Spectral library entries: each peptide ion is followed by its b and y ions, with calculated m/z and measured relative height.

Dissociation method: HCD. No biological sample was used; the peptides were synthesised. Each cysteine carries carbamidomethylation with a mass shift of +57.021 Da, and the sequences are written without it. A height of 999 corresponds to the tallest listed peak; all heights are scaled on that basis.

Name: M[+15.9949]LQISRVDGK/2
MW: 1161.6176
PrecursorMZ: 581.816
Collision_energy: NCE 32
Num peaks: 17
147.113 90 y1+
204.134 609 y2+
261.127 300 b2+
319.161 100 y3+
389.185 380 b3+
418.230 40 y4+
451.756 160 y8++
502.269 30 b4+
508.298 90 y9++
574.331 90 y5+
661.363 519 y6+
745.403 40 b6+
774.447 769 y7+
844.471 40 b7+
902.505 999 y8+
959.498 410 b8+
1015.589 170 y9+

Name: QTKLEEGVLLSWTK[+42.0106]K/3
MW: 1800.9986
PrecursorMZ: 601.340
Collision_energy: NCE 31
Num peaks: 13
147.113 100 y1+
317.218 230 y2+
402.734 20 y6++
418.266 190 y3+
443.237 40 b8++
604.345 270 y4+
691.377 999 y5+
786.399 80 b7+
804.461 649 y6+
885.468 70 b8+
917.545 430 y7+
998.552 50 b9+
1016.614 20 y8+

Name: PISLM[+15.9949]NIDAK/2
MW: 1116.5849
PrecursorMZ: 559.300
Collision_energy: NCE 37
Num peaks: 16
147.113 482 y1+
211.144 775 b2+
218.150 964 y2+
298.176 448 b3+
333.177 551 y3+
410.715 17 y7++
411.260 103 b4+
446.261 241 y4+
560.304 344 y5+
672.339 121 b6+
707.339 276 y6+
785.423 17 b7+
820.423 121 y7+
900.450 103 b8+
907.455 999 y8+
1020.539 224 y9+

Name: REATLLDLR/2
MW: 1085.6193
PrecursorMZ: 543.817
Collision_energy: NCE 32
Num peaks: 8
175.119 70 y1+
288.203 999 y2+
571.320 20 b5+
684.404 20 b6+
799.431 649 b7+
801.483 20 y7+
912.515 20 b8+
930.525 20 y8+

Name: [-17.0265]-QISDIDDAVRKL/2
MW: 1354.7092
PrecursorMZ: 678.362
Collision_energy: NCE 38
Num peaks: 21
132.102 10 y1+
225.123 280 b2+
260.197 80 y2+
312.155 190 b3+
351.219 30 y6++
408.732 70 y7++
416.298 200 y3+
427.182 310 b4+
465.274 60 y8++
515.366 150 y4+
522.788 20 y9++
540.266 40 b5+
566.304 40 y10++
586.404 519 y5+
701.430 519 y6+
816.457 999 y7+
929.541 210 y8+
1044.568 90 y9+
1096.527 20 b10+
1131.600 80 y10+
1224.622 10 b11+

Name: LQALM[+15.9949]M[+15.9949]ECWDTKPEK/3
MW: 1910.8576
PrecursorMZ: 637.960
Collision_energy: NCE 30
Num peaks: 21
147.113 130 y1+
242.150 719 b2+
276.155 30 y2+
301.679 50 y5++
313.187 280 b3+
373.208 679 y3+
452.232 60 y7++
501.303 100 y4+
532.247 90 y8++
596.769 30 y9++
602.351 270 y5+
670.286 120 y10++
717.378 240 y6+
743.804 330 y11++
800.346 240 y12++
835.865 999 y13++
899.894 90 y14++
903.457 200 y7+
1063.488 130 y8+
1192.530 90 y9+
1339.566 30 y10+

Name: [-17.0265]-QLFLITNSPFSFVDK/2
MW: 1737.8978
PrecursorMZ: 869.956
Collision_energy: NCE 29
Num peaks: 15
147.113 100 y1+
262.140 170 y2+
361.208 80 y3+
372.192 769 b3+
485.276 719 b4+
508.277 90 y4+
595.309 100 y5+
598.360 170 b5+
699.408 110 b6+
839.430 320 y7+
900.483 60 b8+
926.462 250 y8+
1040.505 230 y9+
1141.552 999 y10+
1254.636 270 y11+